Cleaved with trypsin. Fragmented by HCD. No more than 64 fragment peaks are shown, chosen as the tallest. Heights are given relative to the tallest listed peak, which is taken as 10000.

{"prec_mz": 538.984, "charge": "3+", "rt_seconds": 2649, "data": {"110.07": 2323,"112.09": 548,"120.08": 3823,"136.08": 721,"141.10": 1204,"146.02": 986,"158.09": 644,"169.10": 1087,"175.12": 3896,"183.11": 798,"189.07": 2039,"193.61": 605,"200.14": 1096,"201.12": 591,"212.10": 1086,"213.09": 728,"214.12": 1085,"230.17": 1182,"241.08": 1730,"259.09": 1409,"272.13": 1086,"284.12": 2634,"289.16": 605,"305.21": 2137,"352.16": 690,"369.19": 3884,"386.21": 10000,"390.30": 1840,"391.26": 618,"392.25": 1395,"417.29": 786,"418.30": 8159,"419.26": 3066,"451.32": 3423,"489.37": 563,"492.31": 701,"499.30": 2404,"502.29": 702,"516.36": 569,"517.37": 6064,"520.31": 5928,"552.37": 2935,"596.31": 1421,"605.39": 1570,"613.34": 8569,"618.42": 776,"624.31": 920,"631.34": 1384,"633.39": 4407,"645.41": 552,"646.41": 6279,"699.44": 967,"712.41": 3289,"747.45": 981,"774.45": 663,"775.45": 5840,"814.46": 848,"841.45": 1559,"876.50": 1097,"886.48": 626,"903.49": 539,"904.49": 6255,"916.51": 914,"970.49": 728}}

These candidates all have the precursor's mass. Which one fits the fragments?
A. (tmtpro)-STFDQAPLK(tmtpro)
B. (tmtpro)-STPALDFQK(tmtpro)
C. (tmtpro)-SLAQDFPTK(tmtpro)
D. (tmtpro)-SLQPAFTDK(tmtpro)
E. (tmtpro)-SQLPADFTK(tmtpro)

E - (tmtpro)-SQLPADFTK(tmtpro). The matched b and y ions number 2 for A, 2 for B, 3 for C, 4 for D and 8 for E.

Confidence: 0.99
Peaks accounted for: y1 +K(tmtpro) = 451.32, y2 +T = 552.37, y3 +F = 699.44, y4 +D = 814.46, b1 +(tmtpro)-S = 392.25, b2 +Q = 520.31, b3 +L = 633.39, b6 +PAD = 916.51, b2-H2O = 502.29, a2 = 492.31, a3 = 605.39, internal-PAD = 284.12, imm F = 120.08, intact tag = 305.21